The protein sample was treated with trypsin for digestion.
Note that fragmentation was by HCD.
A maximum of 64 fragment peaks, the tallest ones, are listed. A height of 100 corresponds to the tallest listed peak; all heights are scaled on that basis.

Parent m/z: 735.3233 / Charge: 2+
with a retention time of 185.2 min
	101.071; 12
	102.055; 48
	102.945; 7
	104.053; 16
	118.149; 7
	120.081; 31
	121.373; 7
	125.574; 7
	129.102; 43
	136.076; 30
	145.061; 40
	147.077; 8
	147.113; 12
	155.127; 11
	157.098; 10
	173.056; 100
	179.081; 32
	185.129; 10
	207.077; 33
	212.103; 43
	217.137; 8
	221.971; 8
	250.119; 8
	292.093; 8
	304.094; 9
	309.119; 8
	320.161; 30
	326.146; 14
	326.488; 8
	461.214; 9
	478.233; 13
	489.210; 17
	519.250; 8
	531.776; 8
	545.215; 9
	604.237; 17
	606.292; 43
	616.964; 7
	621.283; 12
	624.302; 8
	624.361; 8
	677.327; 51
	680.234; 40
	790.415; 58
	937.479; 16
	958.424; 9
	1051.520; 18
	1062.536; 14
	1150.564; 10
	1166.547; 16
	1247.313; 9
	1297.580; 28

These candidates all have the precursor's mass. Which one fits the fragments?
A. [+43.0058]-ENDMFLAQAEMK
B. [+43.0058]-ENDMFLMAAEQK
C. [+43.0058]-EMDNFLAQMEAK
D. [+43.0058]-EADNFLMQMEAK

Answer: C ([+43.0058]-EMDNFLAQMEAK). Matched ions (b and y): 9 for A, 7 for B, 12 for C and 5 for D.

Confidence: near certain, 99%
Ions assigned: 101.071: imm Q; 102.055: imm E; 104.053: imm M; 120.081: imm F; 129.102: y1-H2O; 145.061: a1; 147.113: y1; 173.056: b1; 185.129: int. LA; 304.094: b2; 478.233: y4; 606.292: y5; 677.327: y6; 680.234: b5; 790.415: y7; 937.479: y8; 1051.520: y9; 1166.547: y10; 1297.580: y11